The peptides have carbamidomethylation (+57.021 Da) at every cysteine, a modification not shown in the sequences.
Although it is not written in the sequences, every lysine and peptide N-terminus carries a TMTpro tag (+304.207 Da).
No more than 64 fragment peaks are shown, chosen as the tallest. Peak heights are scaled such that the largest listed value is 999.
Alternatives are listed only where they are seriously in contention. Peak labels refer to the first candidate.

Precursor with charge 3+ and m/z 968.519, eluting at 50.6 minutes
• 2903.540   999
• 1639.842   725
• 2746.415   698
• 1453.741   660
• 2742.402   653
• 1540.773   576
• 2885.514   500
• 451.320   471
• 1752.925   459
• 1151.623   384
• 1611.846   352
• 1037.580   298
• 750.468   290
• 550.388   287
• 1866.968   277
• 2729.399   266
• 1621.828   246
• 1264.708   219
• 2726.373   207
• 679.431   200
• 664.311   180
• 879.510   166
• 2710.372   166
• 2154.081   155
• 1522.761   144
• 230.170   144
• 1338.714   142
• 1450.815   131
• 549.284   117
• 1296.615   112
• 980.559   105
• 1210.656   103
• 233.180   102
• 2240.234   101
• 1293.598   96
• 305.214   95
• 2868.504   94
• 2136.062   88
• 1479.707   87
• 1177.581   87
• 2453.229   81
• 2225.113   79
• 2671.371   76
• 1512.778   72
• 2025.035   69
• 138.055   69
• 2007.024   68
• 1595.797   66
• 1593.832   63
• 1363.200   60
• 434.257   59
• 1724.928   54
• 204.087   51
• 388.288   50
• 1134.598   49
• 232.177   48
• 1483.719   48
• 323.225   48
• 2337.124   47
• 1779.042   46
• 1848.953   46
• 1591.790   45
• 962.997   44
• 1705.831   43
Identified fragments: 305.214 -> tag ion, 434.257 -> b1, 451.320 -> y1, 549.284 -> b2, 550.388 -> y2, 664.311 -> b3, 679.431 -> y3, 750.468 -> y4, 879.510 -> y5, 980.559 -> y6, 1037.580 -> y7, 1134.598 -> y8-NH3, 1151.623 -> y8, 1177.581 -> b16^2+, 1210.656 -> b5, 1264.708 -> y9, 1338.714 -> b6, 1450.815 -> y11, 1453.741 -> b7, 1512.778 -> a8, 1522.761 -> b8-H2O, 1540.773 -> b8, 1611.846 -> a9, 1621.828 -> b9-H2O, 1639.842 -> b9, 1724.928 -> a10, 1752.925 -> b10, 1848.953 -> b11-H2O, 1866.968 -> b11, 2007.024 -> b13-H2O, 2025.035 -> b13, 2136.062 -> b14-H2O, 2154.081 -> b14, 2225.113 -> b15, 2240.234 -> y15, 2337.124 -> b16-NH3, 2453.229 -> b17, 2903.540 -> precursor
Candidate: EDDKNQDSVINGTEAEVK
Match probability: 99%
Calculated mass: 2902.5341 Da | Share of listed intensity explained: 69% | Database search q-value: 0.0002 | Order not shown by the fragments: K4-N5

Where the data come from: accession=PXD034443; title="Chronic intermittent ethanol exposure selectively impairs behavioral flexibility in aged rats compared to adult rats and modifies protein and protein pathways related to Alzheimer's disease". organism=Rattus norvegicus. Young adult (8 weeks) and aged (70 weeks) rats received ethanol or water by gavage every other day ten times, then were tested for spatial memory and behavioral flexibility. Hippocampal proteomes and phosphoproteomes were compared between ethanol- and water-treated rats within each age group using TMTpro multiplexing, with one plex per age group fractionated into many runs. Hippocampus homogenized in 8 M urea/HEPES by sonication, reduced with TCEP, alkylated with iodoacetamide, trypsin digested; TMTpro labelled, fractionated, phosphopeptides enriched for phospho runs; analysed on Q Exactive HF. Experimental condition: material: hippocampus; time: aged (70 weeks old at start); tmt mix: ethanol gavage and water gavage rats; fraction: 12. Protease for the digest: trypsin. Which instrument? Q Exactive HF.